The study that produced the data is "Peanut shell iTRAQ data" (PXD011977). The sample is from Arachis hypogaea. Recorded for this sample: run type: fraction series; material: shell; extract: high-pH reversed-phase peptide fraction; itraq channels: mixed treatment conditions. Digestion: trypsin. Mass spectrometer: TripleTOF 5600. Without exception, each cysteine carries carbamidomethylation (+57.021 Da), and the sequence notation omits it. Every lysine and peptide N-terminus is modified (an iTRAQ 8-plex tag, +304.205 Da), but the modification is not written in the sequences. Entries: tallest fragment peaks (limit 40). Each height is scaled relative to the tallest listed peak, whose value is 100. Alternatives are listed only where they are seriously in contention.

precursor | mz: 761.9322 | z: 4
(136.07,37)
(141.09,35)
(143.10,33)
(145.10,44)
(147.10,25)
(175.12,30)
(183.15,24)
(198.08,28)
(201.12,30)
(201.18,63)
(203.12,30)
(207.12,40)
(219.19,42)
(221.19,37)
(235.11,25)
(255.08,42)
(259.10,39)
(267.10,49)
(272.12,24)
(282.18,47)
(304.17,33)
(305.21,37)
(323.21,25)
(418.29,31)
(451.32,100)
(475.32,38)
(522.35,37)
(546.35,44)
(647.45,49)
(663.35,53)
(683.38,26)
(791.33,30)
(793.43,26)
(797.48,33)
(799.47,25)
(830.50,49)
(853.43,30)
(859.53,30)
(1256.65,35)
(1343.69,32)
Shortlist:
  IHELMGN[+0.9840]GVSLQLVSSLTPDPVK via the M+1 peak	0.35
  another sequence or form	0.65
Neutral mass: 3043.700 Da (M+1 peak)
Fragment annotation: 272.12 (int N[+0.9840]GV); 418.29 (b1); 451.32 (y1); 663.35 (b10-H2O^2); 797.48 (b4); 859.53 (y5); 1256.65 (b9); 1343.69 (b10)